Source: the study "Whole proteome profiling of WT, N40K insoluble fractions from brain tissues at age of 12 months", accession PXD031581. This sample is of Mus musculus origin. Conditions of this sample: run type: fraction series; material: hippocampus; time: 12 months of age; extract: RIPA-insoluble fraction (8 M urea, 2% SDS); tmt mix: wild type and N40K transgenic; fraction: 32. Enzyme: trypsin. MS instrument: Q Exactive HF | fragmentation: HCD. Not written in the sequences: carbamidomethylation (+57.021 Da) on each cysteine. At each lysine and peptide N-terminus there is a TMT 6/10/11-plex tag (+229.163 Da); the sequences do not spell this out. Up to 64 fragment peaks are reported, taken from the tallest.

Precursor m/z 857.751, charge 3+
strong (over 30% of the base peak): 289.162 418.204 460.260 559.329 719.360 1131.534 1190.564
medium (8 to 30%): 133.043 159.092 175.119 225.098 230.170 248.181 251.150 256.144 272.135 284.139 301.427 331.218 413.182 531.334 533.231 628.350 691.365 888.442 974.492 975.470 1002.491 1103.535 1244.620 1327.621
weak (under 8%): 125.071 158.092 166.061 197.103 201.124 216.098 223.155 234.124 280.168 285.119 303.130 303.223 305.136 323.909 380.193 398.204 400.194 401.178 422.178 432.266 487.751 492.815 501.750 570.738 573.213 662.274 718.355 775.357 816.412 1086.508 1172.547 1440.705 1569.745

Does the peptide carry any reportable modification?
The answer is no.

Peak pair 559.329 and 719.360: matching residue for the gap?
The spacing of 160.031 matches cysteine (C) with carbamidomethylation, whose residue mass is 160.031.

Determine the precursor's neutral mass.
Result 2570.231 Da; calc: (m/z − 1.00728) × 3.

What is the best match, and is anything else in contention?
TEVCPWEIHSQSLLEDENR
Estimated confidence: 99%
Alternatives: none close

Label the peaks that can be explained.
175.12 [y1]; 289.16 [y2]; 418.20 [y3]; 533.23 [y4]; 662.27 [y5]; 775.36 [y6]; 888.44 [y7]; 975.47 [y8]; 1103.54 [y9]; 1190.56 [y10]; 1327.62 [y11]; 1440.71 [y12]; 1569.75 [y13]; 331.22 [b1]; 460.26 [b2]; 559.33 [b3]; 719.36 [b4]; 816.41 [b5]; 1002.49 [b6]; 1131.53 [b7]; 1244.62 [b8]; 158.09 [y1-17]; 272.14 [y2-17]; 400.19 [y3-18]; 401.18 [y3-17]; 1086.51 [y9-17]; 1172.55 [y10-18]; 303.22 [a1]; 432.27 [a2]; 531.33 [a3]; 691.37 [a4]; 974.49 [a6]; 197.10 [HS-28 internal]; 201.12 [SL internal]; 216.10 [SQ internal]; 223.16 [IH-28 internal]; 225.10 [HS internal]; 251.15 [IH internal]; 256.14 [PW-28 internal]; 284.14 [PW internal]; 285.12 [SQS-18 internal]; 303.13 [SQS internal]; 380.19 [EIH internal]; 413.18 [PWE internal]; 573.21 [CPWE internal]; 133.04 [immonium C(cam)]; 159.09 [immonium W]; 230.17 [tag ion]

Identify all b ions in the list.
b1, b2, b3, b4, b5, b6, b7 and b8.